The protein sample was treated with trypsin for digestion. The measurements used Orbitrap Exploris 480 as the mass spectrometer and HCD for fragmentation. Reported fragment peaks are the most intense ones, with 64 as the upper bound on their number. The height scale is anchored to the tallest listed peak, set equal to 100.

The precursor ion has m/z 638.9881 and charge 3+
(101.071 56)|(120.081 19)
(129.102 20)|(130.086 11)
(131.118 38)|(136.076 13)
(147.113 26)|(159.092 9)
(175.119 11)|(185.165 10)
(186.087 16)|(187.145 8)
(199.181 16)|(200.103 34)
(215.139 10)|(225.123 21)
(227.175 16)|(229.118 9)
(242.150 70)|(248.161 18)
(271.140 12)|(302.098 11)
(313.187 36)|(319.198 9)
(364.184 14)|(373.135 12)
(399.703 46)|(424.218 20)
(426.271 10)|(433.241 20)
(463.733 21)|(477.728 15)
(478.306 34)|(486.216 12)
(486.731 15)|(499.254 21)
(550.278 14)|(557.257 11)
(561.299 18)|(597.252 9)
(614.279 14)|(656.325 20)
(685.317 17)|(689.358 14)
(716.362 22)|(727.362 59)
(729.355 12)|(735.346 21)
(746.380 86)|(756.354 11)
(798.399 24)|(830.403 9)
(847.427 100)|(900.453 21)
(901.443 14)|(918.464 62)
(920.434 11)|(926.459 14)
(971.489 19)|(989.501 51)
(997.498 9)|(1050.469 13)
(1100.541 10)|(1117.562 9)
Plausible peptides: {"LQALDDAAQAATGQQNATK": "firm"}
Modified residues: none; Elemental formula: C78H131N25O31; Mass error: -0.9 ppm; Share of listed intensity explained: 68%; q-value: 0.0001; Protein match: Branched-chain amino acid ABC transporter substrate-binding protein (C0Q91_25565, A0A2A2UM29); Position in protein: 85-103; Observed mass: 1913.942 Da; Order taken from the database: none
Matched peaks: 101.071 [immonium Q]; 129.102 [y1-H2O]; 130.086 [y1-NH3]; 147.113 [y1]; 186.087 [GQ internal]; 200.103 [QA internal]; 225.123 [b2-NH3]; 229.118 [LD internal]; 242.150 [b2]; 248.161 [y2]; 271.140 [AAQ internal]; 302.098 [DDA internal]; 313.187 [b3]; 319.198 [y3]; 373.135 [DDAA internal]; 424.218 [y8 2+]; 426.271 [b4]; 433.241 [y4]; 550.278 [y11-H2O 2+]; 561.299 [y5]; 656.325 [b6]; 689.358 [y6]; 727.362 [b7]; 729.355 [y7-NH3]; 746.380 [y7]; 798.399 [b8]; 830.403 [y8-NH3]; 847.427 [y8]; 900.453 [y9-H2O]; 901.443 [y18 2+]; 918.464 [y9]; 926.459 [b9]; 971.489 [y10-H2O]; 989.501 [y10]; 997.498 [b10]; 1100.541 [y11-NH3]; 1117.562 [y11]